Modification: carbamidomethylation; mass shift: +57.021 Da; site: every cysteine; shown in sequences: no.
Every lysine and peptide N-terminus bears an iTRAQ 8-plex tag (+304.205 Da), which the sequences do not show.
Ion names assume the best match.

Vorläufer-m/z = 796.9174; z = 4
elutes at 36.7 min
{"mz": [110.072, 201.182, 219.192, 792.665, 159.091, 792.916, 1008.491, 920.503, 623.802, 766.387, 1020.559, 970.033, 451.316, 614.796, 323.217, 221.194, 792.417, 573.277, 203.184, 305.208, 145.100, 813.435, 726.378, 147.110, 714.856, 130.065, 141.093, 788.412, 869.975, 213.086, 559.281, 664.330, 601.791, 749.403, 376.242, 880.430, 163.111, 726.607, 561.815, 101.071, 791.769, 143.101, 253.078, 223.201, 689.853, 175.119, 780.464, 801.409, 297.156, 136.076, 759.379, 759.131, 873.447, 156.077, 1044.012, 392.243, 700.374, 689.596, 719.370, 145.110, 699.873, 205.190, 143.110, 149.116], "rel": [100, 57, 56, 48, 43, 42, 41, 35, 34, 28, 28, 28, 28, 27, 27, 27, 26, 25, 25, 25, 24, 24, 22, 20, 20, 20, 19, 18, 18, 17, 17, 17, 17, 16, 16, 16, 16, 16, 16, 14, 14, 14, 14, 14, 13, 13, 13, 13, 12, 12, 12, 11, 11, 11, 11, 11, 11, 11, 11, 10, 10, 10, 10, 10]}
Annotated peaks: 101.071 is immonium Q; 110.072 is immonium H; 392.243 is b1; 451.316 is y1; 561.815 is y7 2+; 573.277 is b8 2+; 614.796 is b9-H2O 2+; 623.802 is b9 2+; 664.330 is b10-H2O 2+; 699.873 is y9 2+; 700.374 is y9 2+ iso1; 714.856 is b11-H2O 2+; 749.403 is y10 2+; 766.387 is b5; 780.464 is y4; 792.417 is precursor-H2O 4+; 792.665 is precursor-NH3 4+; 792.916 is precursor-NH3 4+ iso1; 813.435 is y11 2+; 869.975 is y12 2+; 880.430 is b6; 920.503 is y13 2+; 970.033 is y14 2+; 1008.491 is b7; 1020.559 is y15 2+
Best match: STASDNQHTVTIQVFEGERPMTK [99%]
PTMs: only the fixed ones | Elemental formula: C122[13C]14H222N38[15N]2O45S | Theoretical neutral mass: 3183.6444 Da | Error: -1.2 ppm | Intensity explained: 48% | Bond coverage: 14 of 22 | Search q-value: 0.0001 | Observed mass: 3183.640 Da | Specificity: one end was not made by the enzyme | Residues the ladder does not order: T2-D5, F15-E16, G17-R19, P20-T22

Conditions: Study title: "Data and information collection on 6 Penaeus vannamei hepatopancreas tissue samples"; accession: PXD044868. Organism(s): Penaeus vannamei. Conditions of this sample: material: hepatopancreas; treatment: white spot syndrome virus infection; time: 12 h post infection. The digestion used trypsin. Instrument used: Q Exactive HF.